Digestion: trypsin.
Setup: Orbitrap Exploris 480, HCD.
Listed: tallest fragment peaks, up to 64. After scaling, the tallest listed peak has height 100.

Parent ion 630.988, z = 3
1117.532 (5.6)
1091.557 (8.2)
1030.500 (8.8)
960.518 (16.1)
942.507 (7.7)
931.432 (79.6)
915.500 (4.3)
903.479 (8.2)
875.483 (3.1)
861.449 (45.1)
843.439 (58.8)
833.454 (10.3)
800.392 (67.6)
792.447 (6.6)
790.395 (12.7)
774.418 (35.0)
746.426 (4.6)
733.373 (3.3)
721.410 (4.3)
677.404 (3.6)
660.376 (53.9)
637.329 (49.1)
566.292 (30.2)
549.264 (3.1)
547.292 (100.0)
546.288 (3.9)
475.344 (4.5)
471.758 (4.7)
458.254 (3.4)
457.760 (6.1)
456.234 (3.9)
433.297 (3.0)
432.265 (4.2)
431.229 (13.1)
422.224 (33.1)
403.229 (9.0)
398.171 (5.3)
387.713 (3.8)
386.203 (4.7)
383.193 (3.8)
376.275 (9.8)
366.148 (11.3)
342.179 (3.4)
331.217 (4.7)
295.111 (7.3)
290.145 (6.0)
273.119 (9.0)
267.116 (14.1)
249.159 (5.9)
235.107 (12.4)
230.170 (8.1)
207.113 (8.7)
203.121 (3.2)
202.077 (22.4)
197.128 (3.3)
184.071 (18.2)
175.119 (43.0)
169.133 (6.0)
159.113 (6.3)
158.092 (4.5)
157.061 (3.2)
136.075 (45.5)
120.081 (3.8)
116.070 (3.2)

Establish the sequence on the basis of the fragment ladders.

From precursor m/z 630.988 and charge 3+, the neutral mass comes to 1889.942 Da.

For the y series, read from the C-terminus and start from water plus a proton (19.018):
y1 175.119: +156.101 = R
y2 290.145: +115.026 = D
y3 403.229: +113.084 = L/I
y4 566.292: +163.063 = Y
y5 637.329: +71.037 = A
y6 800.392: +163.063 = Y
y7 931.432: +131.040 = M
y8 1030.500: +99.068 = V
y9 1117.532: +87.032 = S
MH+ - last y ion: 773.42 = an open gap

From a start of one proton (1.007), the b ions read from the N-terminal end:
b1 331.217: +330.210 = T with the terminal +229.16
b2 432.265: +101.048 = T
b3 547.292: +115.027 = D
b4 660.376: +113.084 = L/I
b5 774.418: +114.042 = N
b6 861.449: +87.031 = S
b7 960.518: +99.069 = V
b8 1091.557: +131.039 = M

The peptide assignment is [+229.1629]-TTDINSVMYAYIDR, for which the calculated mass is 1889.940 Da. Caveat: nothing in these steps tells L from I.

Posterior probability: 99%
Peak labels: 136.075 Imm-Y; 158.092 y1-NH3; 175.119 y1; 207.113 int(YA-CO); 230.170 cleaved tag; 235.107 int(YA); 267.116 int(MY-CO); 273.119 y2-NH3; 290.145 y2; 295.111 int(MY); 331.217 b1; 366.148 int(MYA); 386.203 y3-NH3; 398.171 int(YAY); 403.229 y3; 432.265 b2; 547.292 b3; 549.264 y4-NH3; 566.292 y4; 637.329 y5; 660.376 b4; 746.426 a5; 774.418 b5; 800.392 y6; 833.454 a6; 843.439 b6-H2O; 861.449 b6; 931.432 y7; 942.507 b7-H2O; 960.518 b7; 1030.500 y8; 1091.557 b8; 1117.532 y9